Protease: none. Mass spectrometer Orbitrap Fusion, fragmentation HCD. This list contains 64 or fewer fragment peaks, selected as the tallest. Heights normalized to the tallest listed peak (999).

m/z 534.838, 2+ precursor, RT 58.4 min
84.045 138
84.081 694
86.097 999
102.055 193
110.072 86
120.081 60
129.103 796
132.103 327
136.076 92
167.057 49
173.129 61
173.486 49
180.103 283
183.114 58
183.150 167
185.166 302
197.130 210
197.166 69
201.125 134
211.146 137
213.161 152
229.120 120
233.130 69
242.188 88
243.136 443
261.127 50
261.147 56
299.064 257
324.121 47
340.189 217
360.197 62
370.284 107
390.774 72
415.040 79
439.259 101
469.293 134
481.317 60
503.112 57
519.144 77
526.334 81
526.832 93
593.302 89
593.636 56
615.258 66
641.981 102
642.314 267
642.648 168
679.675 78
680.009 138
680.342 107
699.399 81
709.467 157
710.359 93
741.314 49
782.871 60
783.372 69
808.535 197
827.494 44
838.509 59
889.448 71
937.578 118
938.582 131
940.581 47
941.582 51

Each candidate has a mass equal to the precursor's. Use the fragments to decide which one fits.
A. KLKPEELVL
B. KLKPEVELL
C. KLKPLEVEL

Final answer: C, KLKPLEVEL. Compare the matched b and y ions: 9 for A, 8 for B and 11 for C.

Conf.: 0.99
Assignments: 132.103 (y1), 261.147 (y2), 699.399 (y6), 827.494 (y7), 940.581 (y8), 242.188 (b2), 370.284 (b3), 709.467 (b6), 808.535 (b7), 937.578 (b8), 469.293 (b8 2+), 243.136 (y2-H2O), 340.189 (internal PLE), 439.259 (internal PLEV), 84.045 (immonium E-H2O), 84.081 (immonium K-NH3), 86.097 (immonium L/I), 102.055 (immonium E), 938.582 (b8 iso1), 941.582 (y8 iso1)